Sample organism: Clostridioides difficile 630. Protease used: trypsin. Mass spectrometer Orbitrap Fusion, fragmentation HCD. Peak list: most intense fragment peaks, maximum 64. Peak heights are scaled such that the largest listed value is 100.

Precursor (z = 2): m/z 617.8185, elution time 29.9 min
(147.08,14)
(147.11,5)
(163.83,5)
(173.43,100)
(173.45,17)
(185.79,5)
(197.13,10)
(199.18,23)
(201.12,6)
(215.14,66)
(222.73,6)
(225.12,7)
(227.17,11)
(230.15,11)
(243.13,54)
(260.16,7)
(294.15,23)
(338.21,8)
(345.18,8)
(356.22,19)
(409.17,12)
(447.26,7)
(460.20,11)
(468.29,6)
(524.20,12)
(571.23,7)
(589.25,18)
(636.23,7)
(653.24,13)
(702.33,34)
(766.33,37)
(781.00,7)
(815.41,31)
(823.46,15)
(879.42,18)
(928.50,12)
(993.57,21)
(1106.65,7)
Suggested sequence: ELIILEDDM[Oxidation]K (prob. 99%)
Theoretical neutral mass: 1233.6163 Da
Explained intensity: 62%
Cleavages seen: 8 of 9
Protein match: Ferredoxin--NADP(+) reductase subunit alpha (CD630_15360, Q18C55)
Precursor neutral mass: 1233.622 Da
Identified fragments: 147.11 -> y1, 199.18 -> int. LI-CO, 215.14 -> a2, 225.12 -> b2-H2O, 227.17 -> int. LI, 230.15 -> y2-CH4SO, 243.13 -> b2, 294.15 -> y2, 338.21 -> b3-H2O, 356.22 -> b3, 409.17 -> y3, 460.20 -> y4-CH4SO, 524.20 -> y4, 589.25 -> y5-CH4SO, 653.24 -> y5, 702.33 -> y6-CH4SO, 766.33 -> y6, 815.41 -> y7-CH4SO, 879.42 -> y7, 928.50 -> y8-CH4SO